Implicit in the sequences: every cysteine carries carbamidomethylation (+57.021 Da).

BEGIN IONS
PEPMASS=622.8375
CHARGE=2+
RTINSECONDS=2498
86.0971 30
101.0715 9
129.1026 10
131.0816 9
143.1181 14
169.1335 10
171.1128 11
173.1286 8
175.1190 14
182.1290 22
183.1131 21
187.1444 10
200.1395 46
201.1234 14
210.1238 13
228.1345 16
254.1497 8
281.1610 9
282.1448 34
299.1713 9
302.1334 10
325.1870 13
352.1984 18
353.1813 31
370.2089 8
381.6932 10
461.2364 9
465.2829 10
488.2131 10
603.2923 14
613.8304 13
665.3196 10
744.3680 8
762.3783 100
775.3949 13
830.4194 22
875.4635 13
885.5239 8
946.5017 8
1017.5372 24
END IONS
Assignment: QVAALPGFGEQK - 0.99
Mods: none
Theoretical neutral mass: 1243.6561 Da
Mass error: +3.5 ppm
Explained intensity: 71%
Backbone bonds with an ion: 6 of 11
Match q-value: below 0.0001
Residues the ladder does not order: Q1-V2, G7-F8, G9-K12
What each peak is: {"762.38": "y7", "200.14": "a2", "282.14": "b3-NH3", "353.18": "b4-NH3", "86.10": "imm. L/I", "1017.54": "y10", "352.20": "b4-H2O", "228.13": "b2", "143.12": "VA-CO internal", "613.83": "precursor-H2O++", "875.46": "y8", "210.12": "b2-H2O", "171.11": "VA internal", "465.28": "b5-H2O", "129.10": "y1-H2O", "488.21": "PGFGE internal", "381.69": "y7++", "665.32": "y6", "461.24": "y4", "101.07": "a1", "281.16": "b3-H2O", "299.17": "b3", "744.37": "y7-H2O", "370.21": "b4", "946.50": "y9"}

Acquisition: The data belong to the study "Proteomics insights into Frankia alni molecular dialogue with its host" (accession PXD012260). The sample originates from Frankia alni ACN14a. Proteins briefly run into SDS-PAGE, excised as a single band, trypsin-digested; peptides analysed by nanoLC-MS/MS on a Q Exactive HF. Experimental condition: strain: ACN14a. Digestion was done with trypsin.